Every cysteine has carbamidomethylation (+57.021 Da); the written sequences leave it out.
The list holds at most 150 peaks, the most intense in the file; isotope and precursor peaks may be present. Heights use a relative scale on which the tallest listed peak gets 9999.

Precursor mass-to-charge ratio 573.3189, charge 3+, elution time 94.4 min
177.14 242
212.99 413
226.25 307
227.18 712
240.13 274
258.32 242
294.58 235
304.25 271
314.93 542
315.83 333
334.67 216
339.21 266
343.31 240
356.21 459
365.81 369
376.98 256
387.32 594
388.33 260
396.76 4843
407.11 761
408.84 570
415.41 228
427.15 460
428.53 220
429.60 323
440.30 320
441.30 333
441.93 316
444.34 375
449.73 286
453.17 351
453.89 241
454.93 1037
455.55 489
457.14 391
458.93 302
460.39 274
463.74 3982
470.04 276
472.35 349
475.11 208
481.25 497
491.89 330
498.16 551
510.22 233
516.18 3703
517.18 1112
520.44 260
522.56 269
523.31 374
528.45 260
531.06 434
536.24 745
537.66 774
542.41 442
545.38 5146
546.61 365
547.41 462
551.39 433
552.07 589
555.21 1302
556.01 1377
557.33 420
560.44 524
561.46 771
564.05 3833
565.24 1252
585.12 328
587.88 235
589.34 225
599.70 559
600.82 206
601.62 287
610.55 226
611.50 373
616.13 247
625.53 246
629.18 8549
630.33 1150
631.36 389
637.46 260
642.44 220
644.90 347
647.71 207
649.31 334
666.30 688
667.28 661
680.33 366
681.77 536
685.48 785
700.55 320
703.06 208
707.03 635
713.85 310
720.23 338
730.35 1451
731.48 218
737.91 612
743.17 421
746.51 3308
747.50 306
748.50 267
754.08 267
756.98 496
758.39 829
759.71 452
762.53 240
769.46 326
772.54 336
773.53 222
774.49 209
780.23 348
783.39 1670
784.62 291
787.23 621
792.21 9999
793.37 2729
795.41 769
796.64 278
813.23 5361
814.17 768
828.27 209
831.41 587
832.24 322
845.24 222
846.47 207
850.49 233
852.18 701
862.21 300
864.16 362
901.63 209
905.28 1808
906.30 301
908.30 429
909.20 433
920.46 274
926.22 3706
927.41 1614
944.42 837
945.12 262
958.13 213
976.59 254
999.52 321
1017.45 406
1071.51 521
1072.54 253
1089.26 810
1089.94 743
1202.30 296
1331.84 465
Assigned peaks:
y6^2+: 396.76
b4: 457.14
b8^2+: 463.74
y4: 516.18
b9^2+: 545.38
y5: 629.18
y5 iso1: 630.33
y12^2+: 746.51
b13^2+: 783.39
y6: 792.21
y6 iso1: 793.37
b7: 813.23
b7 iso1: 814.17
y7: 905.28
y7 iso1: 906.30
b8: 926.22
b8 iso1: 927.41
b9: 1089.26
Potential peptides: {"LLETIDQLYLEYAK[Label:13C(6)]": 0.99}
Mods: a heavy SILAC label on K14
Elemental formula: C74[13C]6H126N16O25
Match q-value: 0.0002
Species: Mus musculus
Order taken from the database: E3-T4, I5-Q7, E11-A13

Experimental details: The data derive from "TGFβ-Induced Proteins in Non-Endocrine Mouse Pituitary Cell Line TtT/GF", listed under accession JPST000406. Derived from Mus musculus. The sample: strain: TtT/GF; material: cultured cells; silac mix: vehicle (light) and SB431542 TGFβ receptor I inhibitor (heavy); fraction: fraction 2. Digestion was done with trypsin. Instrument of acquisition: LTQ Orbitrap. Fragments were measured at unit resolution, so match them within 0.5 m/z.